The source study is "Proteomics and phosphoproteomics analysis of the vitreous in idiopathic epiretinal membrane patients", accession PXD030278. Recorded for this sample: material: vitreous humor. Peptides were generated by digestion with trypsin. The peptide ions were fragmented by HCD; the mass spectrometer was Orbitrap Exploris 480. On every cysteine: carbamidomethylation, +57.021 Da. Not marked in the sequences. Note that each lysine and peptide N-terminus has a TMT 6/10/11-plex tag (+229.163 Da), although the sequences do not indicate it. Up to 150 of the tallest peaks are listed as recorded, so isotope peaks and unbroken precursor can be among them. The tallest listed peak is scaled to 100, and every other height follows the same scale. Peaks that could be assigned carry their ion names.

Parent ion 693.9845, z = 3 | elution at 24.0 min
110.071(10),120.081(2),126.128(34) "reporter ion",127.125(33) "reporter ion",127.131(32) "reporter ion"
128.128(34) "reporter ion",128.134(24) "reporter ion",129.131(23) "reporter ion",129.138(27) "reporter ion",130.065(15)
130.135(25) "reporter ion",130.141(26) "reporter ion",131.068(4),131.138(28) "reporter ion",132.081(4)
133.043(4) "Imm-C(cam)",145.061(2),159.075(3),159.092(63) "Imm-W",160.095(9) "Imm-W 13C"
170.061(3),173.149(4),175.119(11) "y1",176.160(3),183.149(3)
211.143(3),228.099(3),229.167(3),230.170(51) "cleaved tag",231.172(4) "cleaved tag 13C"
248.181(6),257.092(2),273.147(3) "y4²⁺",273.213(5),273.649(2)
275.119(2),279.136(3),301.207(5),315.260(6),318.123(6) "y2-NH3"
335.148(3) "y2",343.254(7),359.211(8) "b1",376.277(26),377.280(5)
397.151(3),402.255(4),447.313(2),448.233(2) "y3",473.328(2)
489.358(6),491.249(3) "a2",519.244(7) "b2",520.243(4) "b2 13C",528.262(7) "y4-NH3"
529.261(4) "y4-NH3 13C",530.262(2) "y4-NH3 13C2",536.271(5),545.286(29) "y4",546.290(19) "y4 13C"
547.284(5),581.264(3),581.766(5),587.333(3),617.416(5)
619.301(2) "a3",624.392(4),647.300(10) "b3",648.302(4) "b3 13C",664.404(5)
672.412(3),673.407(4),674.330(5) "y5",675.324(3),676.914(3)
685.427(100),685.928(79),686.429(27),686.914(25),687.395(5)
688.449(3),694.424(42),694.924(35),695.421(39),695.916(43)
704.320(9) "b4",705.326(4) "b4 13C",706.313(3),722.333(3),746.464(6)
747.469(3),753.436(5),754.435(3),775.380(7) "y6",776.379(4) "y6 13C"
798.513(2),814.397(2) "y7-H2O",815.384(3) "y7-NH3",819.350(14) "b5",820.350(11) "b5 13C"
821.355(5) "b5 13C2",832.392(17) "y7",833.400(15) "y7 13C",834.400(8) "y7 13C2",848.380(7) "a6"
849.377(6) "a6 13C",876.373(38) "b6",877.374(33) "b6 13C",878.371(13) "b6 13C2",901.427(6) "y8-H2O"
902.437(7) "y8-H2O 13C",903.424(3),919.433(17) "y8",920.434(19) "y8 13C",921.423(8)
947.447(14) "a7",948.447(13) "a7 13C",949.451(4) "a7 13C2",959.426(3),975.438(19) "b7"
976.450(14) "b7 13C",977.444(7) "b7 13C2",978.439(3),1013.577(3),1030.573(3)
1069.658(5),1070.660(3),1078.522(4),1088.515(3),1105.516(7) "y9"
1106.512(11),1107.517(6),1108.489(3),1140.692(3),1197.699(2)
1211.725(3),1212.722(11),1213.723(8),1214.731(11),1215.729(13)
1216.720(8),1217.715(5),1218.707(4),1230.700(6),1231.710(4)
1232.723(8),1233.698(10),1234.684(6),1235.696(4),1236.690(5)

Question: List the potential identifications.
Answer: ECQGN(deam)GVWSGTEPICR
ID confidence: almost certain